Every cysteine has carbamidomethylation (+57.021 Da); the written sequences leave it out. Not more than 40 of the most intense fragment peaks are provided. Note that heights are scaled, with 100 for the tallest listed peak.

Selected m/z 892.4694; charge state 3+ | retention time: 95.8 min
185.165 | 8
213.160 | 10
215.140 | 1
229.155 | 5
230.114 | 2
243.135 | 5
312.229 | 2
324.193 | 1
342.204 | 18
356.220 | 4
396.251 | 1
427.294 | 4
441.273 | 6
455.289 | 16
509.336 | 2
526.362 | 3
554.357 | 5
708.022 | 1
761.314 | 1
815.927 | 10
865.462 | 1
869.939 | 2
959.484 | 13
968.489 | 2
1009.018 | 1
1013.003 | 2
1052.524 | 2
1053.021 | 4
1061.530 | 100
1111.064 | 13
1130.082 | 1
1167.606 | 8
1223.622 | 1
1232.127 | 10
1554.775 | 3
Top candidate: VLELVPSAQPGAARRQQLPGN[+0.9840]ATDW
ID confidence: 0.80
Fragment assignments: 761.314 y7+, 869.939 y16++, 1013.003 y19++, 1061.530 y20++, 1111.064 y21++, 1167.606 y22++, 1232.127 y23++, 213.160 b2+, 342.204 b3+, 455.289 b4+, 554.357 b5+, 1052.524 y20-H2O++, 1053.021 y20-NH3++, 1223.622 y23-NH3++, 324.193 b3-H2O+, 185.165 a2+, 427.294 a4+, 526.362 a5+, 215.140 internal LE-CO, 243.135 internal LE, 356.220 internal LEL, 441.273 internal RRQ

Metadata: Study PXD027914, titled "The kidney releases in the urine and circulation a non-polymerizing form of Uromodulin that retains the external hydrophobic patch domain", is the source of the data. Source species: Homo sapiens. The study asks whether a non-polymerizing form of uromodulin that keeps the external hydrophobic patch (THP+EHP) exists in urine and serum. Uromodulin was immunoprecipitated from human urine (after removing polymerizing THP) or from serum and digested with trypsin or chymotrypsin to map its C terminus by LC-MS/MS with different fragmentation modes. Recorded for this sample: method: Orbitrap Fusion Lumos, chymotrypsin digest, EThcD. Digestion protease: chymotrypsin. Tandem mass spectra were obtained by HCD.